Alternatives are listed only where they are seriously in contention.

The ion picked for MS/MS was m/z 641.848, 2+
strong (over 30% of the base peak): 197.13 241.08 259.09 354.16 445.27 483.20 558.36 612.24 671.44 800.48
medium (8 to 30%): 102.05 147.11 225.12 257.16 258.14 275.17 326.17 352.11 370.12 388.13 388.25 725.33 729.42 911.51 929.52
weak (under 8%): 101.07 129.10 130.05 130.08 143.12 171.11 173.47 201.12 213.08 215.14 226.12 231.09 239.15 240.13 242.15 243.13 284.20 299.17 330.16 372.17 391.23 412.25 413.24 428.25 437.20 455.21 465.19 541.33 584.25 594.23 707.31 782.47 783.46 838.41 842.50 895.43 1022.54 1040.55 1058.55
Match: [-17.0265]-QLEEDLLALQK
Certainty: 0.75
Peaks accounted for:
m/z 197.13: a2+
m/z 354.16: b3+
m/z 800.48: y7+
m/z 483.20: b4+
m/z 929.52: y8+
m/z 102.05: immonium E
m/z 275.17: y2+
m/z 225.12: b2+
m/z 258.14: y2-NH3+
m/z 147.11: y1+
m/z 257.16: y2-H2O+
m/z 326.17: a3+
m/z 388.25: y3+
m/z 911.51: y8-H2O+
m/z 465.19: b4-H2O+
m/z 130.08: y1-NH3+
m/z 782.47: y7-H2O+
m/z 372.17: int LEE
m/z 129.10: y1-H2O+
m/z 783.46: y7-NH3+
m/z 1040.55: y9-H2O+
m/z 455.21: a4+
m/z 1058.55: y9+
m/z 101.07: immonium Q
m/z 895.43: b8+

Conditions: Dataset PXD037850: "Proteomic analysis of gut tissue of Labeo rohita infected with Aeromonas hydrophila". In terms of species, the sample is from Labeo rohita. Sample conditions: material: intestine tissue; treatment: vehicle (PBS injection); time: 48 hours post infection. Digest: trypsin. For these measurements the instrument was Orbitrap Fusion and fragmentation was done by HCD.